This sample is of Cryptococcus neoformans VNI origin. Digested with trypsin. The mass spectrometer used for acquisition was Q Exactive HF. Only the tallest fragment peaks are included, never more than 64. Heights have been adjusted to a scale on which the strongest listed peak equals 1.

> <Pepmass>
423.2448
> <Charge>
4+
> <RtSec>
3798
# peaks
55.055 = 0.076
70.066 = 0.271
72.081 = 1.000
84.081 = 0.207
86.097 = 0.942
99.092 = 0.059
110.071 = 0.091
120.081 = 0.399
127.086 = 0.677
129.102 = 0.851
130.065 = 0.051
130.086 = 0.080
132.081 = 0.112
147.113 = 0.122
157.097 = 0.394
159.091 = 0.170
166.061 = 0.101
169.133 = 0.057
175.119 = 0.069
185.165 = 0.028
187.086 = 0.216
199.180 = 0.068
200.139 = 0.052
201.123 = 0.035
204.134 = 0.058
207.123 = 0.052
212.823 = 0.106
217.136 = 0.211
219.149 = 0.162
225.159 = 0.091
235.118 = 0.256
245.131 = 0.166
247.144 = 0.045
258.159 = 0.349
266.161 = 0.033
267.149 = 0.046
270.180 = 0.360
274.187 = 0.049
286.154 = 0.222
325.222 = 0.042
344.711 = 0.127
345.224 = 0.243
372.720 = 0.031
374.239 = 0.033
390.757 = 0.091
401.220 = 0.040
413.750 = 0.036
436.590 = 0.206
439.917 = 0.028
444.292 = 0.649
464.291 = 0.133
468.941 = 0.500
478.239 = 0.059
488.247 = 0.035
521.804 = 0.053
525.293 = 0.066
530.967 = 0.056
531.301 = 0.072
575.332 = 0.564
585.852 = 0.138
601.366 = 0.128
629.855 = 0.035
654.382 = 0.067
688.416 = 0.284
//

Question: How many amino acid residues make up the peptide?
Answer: 14 residues in total.

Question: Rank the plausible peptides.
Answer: VWPHKDFPLRPLGK
Reliability: 0.99
Could also be: none close

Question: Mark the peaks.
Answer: immonium P = 70.07, immonium V = 72.08, immonium K-NH3 = 84.08, immonium L/I = 86.10, immonium H = 110.07, immonium F = 120.08, y(1)-H2O = 129.10, y(1)-NH3 = 130.09, y(1) = 147.11, immonium W = 159.09, y(2) = 204.13, int PH-CO = 207.12, int PH = 235.12, a(2) = 258.16, int HK = 266.16, b(2) = 286.15, y(7)++ = 390.76, y(11)+++ = 436.59, y(8)++ = 464.29, y(12)+++ = 468.94, int PHKD = 478.24, int KDFP = 488.25, y(9)++ = 521.80, y(13)+++ = 530.97, y(13)+++ M+1 = 531.30, y(10)++ = 585.85, y(11)++ = 654.38

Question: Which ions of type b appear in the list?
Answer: b2.

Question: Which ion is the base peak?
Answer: m/z 72.081 = immonium V; the immonium ion of valine.